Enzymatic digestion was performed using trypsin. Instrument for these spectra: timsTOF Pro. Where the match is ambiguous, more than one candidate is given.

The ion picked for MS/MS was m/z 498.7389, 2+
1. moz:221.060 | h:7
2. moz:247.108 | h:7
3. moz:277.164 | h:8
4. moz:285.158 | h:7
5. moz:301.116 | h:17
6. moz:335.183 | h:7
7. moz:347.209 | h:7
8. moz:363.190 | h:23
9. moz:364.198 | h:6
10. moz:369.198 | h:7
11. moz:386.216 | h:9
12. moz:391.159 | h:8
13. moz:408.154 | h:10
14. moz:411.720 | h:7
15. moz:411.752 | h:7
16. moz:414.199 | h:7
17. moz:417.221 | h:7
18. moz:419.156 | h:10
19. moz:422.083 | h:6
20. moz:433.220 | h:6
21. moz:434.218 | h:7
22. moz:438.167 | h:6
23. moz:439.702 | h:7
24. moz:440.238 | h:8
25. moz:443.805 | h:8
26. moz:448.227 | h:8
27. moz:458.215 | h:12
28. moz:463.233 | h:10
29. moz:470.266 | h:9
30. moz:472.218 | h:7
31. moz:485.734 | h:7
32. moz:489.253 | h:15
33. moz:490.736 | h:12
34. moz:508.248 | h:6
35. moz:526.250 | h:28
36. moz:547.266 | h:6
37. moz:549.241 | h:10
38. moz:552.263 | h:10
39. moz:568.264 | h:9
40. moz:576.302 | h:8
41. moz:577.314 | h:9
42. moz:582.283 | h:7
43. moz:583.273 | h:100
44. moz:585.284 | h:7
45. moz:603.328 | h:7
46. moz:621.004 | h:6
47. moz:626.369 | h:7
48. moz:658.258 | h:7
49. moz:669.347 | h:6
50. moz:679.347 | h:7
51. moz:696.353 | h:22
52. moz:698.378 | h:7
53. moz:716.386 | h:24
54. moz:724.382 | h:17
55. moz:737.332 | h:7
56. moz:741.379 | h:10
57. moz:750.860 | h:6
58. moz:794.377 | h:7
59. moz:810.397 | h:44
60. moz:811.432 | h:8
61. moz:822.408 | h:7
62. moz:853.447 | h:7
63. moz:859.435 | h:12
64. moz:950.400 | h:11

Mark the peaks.
363.190 y3+ +SEK, 526.250 y4+ +Y, 583.273 y5+ +G, 696.353 y6+ +I, 810.397 y7+ +N, 301.116 b3+ +GEN, 414.199 b4+ +I, 508.248 y4-H2O+, 285.158 int. NIG

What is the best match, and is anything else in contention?
GENIGYSEK
Estimated confidence: 99%

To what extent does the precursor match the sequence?
Expected m/z 498.7353; deviation +7.3 ppm.